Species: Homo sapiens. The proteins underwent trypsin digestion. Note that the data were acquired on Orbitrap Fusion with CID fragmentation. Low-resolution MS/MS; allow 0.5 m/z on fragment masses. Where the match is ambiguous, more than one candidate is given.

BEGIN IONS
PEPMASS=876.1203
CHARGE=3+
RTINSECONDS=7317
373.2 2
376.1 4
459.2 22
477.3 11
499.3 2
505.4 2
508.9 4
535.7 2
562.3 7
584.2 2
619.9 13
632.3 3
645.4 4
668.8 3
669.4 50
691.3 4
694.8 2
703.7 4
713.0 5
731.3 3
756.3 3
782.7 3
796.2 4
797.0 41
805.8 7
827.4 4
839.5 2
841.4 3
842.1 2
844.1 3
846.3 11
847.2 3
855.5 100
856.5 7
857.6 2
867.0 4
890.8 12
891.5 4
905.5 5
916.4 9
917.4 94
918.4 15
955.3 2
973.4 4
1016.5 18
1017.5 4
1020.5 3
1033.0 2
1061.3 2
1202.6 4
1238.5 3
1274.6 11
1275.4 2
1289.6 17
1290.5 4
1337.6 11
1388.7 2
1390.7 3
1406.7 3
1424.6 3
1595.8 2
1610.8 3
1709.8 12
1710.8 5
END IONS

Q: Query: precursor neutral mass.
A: The neutral mass is 2625.339 Da, from (m/z − 1.00728) × 3.

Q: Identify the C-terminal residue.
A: Lysine, K.

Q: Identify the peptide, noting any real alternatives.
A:
* (+229.16)-VAVQEC(+57.02)GPPAVSWVPEEGEK(+229.16) - 0.99

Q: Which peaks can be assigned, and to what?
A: 376.1: y(1) | 459.2: y(6)^2 | 499.3: b(3) | 505.4: y(2) | 508.9: y(7)^2 | 562.3: y(3) | 619.9: b(10)^2 | 645.4: y(9)^2 | 669.4: b(11)^2 | 691.3: y(4) | 713.0: b(12)^2 | 756.3: b(5) | 797.0: b(13)-H2O^2 | 805.8: b(13)^2 | 827.4: y(13)^2 | 846.3: b(14)-H2O^2 | 855.5: b(14)^2 | 916.4: b(6) | 917.4: y(6) | 918.4: y(6) M+1 | 973.4: b(7) | 1016.5: y(7) | 1017.5: y(7) M+1 | 1202.6: y(8) | 1238.5: b(10) | 1289.6: y(9) | 1290.5: y(9) M+1 | 1337.6: b(11) | 1388.7: y(10) | 1406.7: b(12)-H2O | 1424.6: b(12) | 1610.8: b(13) | 1709.8: b(14)

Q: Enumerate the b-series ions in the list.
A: b3, b5, b6, b7, b10, b11, b12, b13 and b14.